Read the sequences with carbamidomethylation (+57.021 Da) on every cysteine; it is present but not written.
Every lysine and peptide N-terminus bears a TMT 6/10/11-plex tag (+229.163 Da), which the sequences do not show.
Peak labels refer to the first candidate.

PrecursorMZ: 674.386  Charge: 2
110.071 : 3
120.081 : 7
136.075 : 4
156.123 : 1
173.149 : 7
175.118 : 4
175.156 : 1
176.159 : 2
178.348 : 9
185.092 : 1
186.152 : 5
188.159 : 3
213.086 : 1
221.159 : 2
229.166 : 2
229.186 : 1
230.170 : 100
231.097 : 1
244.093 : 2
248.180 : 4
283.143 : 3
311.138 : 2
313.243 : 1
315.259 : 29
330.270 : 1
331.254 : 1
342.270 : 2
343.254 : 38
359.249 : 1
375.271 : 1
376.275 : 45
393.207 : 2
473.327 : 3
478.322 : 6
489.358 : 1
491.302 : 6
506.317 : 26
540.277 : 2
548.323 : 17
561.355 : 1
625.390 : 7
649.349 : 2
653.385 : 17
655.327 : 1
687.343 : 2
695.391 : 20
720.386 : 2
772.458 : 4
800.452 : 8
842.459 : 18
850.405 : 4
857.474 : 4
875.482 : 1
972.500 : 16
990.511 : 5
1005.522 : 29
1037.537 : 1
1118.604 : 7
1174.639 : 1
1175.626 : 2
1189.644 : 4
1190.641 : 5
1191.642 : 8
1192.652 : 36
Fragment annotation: 376.275 y1, 491.302 y2, 548.323 y3, 695.391 y4, 842.459 y5, 1005.522 y6, 343.254 b1, 506.317 b2, 653.385 b3, 800.452 b4, 857.474 b5, 972.500 b6, 359.249 y1-NH3, 315.259 a1, 478.322 a2, 625.390 a3, 772.458 a4, 283.143 internal-YF-CO, 311.138 internal-YF, 120.081 imm(F), 136.075 imm(Y), 230.170 cleaved tag
Matches:
#1 IYFFGDK [99%]
Matched intensity: 73%; Bond coverage: 6 of 6; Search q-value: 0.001; Termini: one end was not made by the enzyme

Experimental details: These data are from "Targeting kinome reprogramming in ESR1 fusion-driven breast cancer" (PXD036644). Species listed for the study: Homo sapiens and Mus musculus. The study profiles proteome, phosphoproteome and enriched kinome of estrogen receptor-positive breast cancer patient-derived xenograft tumors, including ESR1 fusion-driven models, to find kinase reprogramming that could be targeted. Tumors were compared in multiplexed TMT experiments with deep fractionation and by targeted kinobead assays. Recorded for this sample: material: patient-derived xenograft tumor; clinical group: ER-positive breast cancer; fraction: 05. The sample was digested using trypsin. The instrument was LTQ Orbitrap, and the fragmentation method was HCD.